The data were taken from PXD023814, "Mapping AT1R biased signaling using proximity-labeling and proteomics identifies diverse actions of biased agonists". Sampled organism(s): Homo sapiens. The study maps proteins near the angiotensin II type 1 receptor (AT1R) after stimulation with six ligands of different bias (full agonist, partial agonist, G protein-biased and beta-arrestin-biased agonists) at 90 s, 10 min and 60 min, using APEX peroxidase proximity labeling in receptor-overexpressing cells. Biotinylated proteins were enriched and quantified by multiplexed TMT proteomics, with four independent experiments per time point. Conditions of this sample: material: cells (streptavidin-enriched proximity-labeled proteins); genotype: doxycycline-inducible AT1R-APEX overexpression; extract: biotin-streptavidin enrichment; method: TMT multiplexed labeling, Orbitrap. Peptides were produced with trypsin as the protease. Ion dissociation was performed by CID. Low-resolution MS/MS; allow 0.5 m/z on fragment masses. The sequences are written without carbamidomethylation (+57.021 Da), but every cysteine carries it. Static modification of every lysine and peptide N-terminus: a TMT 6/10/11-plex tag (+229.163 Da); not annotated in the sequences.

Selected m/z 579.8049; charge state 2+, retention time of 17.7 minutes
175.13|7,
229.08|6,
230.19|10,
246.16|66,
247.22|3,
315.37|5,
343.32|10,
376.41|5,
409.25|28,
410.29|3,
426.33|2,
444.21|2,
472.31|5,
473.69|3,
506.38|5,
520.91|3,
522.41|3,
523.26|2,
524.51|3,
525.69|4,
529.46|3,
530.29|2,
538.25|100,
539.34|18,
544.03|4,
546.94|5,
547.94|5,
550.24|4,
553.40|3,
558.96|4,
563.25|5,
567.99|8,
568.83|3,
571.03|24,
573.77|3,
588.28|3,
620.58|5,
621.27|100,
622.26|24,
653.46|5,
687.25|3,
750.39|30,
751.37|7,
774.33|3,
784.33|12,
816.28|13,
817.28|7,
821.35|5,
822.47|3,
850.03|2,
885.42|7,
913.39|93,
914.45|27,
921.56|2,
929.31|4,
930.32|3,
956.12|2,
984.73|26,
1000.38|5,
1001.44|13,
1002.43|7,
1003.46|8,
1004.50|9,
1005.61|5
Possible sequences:
- LYDYEAR, probability 0.99
Cleavage: one end was not made by the enzyme
Fragment ions: 621.27 b3 | 538.25 y4 | 913.39 b5 | 246.16 y2 | 914.45 b5+i | 984.73 b6 | 571.03 precursor-H2O²⁺ | 622.26 b3+i | 539.34 y4+i | 816.28 y6 | 784.33 b4 | 343.32 b1 | 175.13 y1 | 817.28 y6+i | 229.08 y2-NH3 | 315.37 a1 | 506.38 b2